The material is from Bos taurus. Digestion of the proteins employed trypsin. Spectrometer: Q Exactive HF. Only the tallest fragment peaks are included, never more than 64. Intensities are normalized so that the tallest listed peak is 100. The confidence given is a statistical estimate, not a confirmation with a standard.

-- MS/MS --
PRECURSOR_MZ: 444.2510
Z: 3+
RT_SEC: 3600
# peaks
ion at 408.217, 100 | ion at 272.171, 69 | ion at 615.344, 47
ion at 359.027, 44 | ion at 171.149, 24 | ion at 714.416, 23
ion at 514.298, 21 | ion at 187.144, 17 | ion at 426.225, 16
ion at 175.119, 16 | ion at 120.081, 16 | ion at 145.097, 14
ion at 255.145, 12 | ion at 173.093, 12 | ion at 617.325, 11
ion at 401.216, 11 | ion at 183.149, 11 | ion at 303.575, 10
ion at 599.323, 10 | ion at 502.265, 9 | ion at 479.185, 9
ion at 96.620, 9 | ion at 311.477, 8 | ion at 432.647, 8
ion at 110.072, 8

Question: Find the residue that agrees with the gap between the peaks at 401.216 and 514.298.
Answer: The peaks are 113.082 apart, matching leucine or isoleucine (L/I) with residue mass 113.084.

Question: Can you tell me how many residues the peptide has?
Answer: 12 residues long.

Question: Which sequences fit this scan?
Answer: ATFSPIVTLEPR [99%]

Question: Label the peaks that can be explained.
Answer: 272.17 is y2; 615.34 is y5; 714.42 is y6; 514.30 is y4; 175.12 is y1; 120.08 is immonium F; 145.10 is a2; 255.15 is y2-17; 173.09 is b2; 617.33 is b6; 401.22 is y3; 599.32 is b6-18

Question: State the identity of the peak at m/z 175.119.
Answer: That peak, m/z 175.119, is y1: the last residue (R), charge 1+.

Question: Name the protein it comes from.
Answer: Ankyrin 2 (ANK2, A0AAA9T728), residues 1261 to 1272.

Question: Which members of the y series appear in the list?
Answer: y1, y2, y3, y4, y5 and y6.

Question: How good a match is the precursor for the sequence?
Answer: Compared with the calculated m/z (444.2504), the error amounts to +1.4 ppm.